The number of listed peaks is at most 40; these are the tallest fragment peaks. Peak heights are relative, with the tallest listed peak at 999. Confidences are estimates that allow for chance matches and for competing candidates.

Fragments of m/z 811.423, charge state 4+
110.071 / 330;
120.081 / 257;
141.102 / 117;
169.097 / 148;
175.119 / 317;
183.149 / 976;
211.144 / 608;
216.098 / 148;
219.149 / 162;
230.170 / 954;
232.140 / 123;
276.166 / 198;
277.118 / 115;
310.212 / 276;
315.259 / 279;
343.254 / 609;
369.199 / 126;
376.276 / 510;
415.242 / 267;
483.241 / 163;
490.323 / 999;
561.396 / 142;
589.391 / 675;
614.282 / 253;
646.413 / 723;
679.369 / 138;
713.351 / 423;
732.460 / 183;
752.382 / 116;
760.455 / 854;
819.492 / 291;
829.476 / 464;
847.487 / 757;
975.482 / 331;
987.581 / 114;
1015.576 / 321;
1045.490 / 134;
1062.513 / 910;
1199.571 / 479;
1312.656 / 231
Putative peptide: (tmt)-IFVGNSPAPIVFENTDLHSYVVMNHGR
Est. probability: 99%
Could also be: -
Theoretical neutral mass: 3241.6545 Da | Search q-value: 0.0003 | Residues the ladder does not order: P7-A8, P9-D16, Y20-V21
Peaks accounted for:
110.071 / 330 Imm-H;
120.081 / 257 Imm-F;
141.102 / 117 internal PA-CO;
169.097 / 148 internal PA;
175.119 / 317 y_1;
183.149 / 976 internal PI-CO;
211.144 / 608 internal PI;
216.098 / 148 internal NT;
219.149 / 162 unknown;
230.170 / 954 tag ion;
232.140 / 123 y_2;
276.166 / 198 unknown;
277.118 / 115 internal FE;
310.212 / 276 internal PIV;
315.259 / 279 a_1;
343.254 / 609 b_1;
369.199 / 126 y_3;
376.276 / 510 unknown;
415.242 / 267 unknown;
483.241 / 163 y_4;
490.323 / 999 b_2;
561.396 / 142 a_3;
589.391 / 675 b_3;
614.282 / 253 y_5;
646.413 / 723 b_4;
679.369 / 138 unknown;
713.351 / 423 y_6;
732.460 / 183 a_5;
752.382 / 116 unknown;
760.455 / 854 b_5;
819.492 / 291 a_6;
829.476 / 464 b_6-H2O;
847.487 / 757 b_6;
975.482 / 331 y_8;
987.581 / 114 a_8;
1015.576 / 321 b_8;
1045.490 / 134 y_9-NH3;
1062.513 / 910 y_9;
1199.571 / 479 y_10;
1312.656 / 231 y_11

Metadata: The biological material was derived from Sus scrofa domesticus. Sample details: material: lung tissue; tmt mix: control and hydrogen sulfide inhalation lung samples; fraction: fraction 4. enzyme=trypsin. MS2 spectra: HCD, acquired on Orbitrap Fusion Lumos.